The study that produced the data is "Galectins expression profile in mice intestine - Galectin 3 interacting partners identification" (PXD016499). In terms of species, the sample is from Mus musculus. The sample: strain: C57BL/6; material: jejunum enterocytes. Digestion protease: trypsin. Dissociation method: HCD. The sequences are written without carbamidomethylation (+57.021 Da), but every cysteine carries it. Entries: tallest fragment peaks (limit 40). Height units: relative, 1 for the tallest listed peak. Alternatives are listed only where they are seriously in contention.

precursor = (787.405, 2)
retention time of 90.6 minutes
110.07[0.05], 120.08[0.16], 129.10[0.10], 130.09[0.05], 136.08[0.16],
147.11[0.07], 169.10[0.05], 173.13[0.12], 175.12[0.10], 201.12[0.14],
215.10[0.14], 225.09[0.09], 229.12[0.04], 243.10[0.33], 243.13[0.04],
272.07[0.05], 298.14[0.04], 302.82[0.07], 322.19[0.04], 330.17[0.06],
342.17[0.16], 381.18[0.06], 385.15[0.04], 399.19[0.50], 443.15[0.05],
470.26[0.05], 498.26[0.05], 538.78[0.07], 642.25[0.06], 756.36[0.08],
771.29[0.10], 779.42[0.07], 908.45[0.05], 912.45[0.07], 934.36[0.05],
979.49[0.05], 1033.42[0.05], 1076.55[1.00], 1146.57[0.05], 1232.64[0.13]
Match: [Acetyl]-AEVGVPAEFGIWTR
Match confidence: highly likely
Molecular formula: C73H108N18O21
Calculated monoisotopic mass: 1572.7936 Da
Cleavages seen: 7 of 13
From protein: Filamin-A (Flna, Q8BTM8)
Taxon: Mus musculus
Neutral mass: 1572.795 Da
Peak assignments:
110.07[0.05] <none>, 120.08[0.16] <Imm-F>, 129.10[0.10] <none>, 130.09[0.05] <none>, 136.08[0.16] <none>,
147.11[0.07] <none>, 169.10[0.05] <int. PA>, 173.13[0.12] <none>, 175.12[0.10] <y1>, 201.12[0.14] <int. EV-CO>,
215.10[0.14] <a2>, 225.09[0.09] <b2-H2O>, 229.12[0.04] <int. EV>, 243.10[0.33] <b2>, 243.13[0.04] <none>,
272.07[0.05] <none>, 298.14[0.04] <int. PAE>, 302.82[0.07] <none>, 322.19[0.04] <none>, 330.17[0.06] <none>,
342.17[0.16] <b3>, 381.18[0.06] <b4-H2O>, 385.15[0.04] <none>, 399.19[0.50] <b4>, 443.15[0.05] <none>,
470.26[0.05] <a5>, 498.26[0.05] <b5>, 538.78[0.07] <y9++>, 642.25[0.06] <none>, 756.36[0.08] <none>,
771.29[0.10] <none>, 779.42[0.07] <y6>, 908.45[0.05] <none>, 912.45[0.07] <none>, 934.36[0.05] <none>,
979.49[0.05] <y8>, 1033.42[0.05] <none>, 1076.55[1.00] <y9>, 1146.57[0.05] <none>, 1232.64[0.13] <y11>